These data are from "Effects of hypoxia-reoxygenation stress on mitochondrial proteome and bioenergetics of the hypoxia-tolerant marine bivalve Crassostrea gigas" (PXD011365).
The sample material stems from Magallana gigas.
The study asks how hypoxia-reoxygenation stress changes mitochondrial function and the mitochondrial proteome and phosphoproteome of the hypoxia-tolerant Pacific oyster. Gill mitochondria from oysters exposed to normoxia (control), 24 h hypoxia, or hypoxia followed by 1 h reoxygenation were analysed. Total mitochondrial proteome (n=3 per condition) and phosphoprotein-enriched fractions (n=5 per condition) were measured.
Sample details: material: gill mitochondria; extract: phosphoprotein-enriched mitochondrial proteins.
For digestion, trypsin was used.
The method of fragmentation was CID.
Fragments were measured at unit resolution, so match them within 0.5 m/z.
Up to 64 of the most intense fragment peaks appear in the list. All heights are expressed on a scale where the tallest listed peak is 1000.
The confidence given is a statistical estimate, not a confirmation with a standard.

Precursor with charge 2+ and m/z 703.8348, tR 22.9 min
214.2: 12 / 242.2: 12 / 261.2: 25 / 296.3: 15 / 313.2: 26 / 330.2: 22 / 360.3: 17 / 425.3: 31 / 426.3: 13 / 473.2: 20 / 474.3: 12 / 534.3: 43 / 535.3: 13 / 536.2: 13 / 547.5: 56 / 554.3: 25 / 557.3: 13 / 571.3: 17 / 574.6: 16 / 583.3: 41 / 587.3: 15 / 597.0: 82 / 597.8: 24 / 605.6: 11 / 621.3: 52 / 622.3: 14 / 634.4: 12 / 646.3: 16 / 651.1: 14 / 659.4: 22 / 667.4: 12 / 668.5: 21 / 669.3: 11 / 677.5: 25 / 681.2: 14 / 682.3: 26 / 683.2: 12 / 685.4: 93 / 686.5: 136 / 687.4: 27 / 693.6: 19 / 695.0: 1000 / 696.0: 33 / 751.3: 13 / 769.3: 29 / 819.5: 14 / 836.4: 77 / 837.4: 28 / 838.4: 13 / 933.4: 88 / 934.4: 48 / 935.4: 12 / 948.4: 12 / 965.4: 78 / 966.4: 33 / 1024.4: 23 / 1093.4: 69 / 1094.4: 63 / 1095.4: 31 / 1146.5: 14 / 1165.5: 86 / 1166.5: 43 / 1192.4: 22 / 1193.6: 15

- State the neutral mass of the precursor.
  The expression (m/z − 1.00728) × 2 evaluates to 1405.655 Da.

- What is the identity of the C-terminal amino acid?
  Lysine (K)

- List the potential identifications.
  QIAEEQSSC[Propionamide]VNK [very likely, 90%]

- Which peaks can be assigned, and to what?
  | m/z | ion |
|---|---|
| 261.2 | y2 |
| 534.3 | y4 |
| 621.3 | y5 |
| 836.4 | y7 |
| 965.4 | y8 |
| 1165.5 | y10 |
| 583.3 | y10++ |
| 313.2 | b3 |
| 425.3 | b4-NH3 |
| 554.3 | b5-NH3 |
| 682.3 | b6-NH3 |
| 769.3 | b7-NH3 |
| 695.0 | parent-H2O++ |
| 535.3 | y4 isotope |
| 622.3 | y5 isotope |
| 683.2 | b6-NH3 isotope |
| 837.4 | y7 isotope |
| 966.4 | y8 isotope |
| 1166.5 | y10 isotope |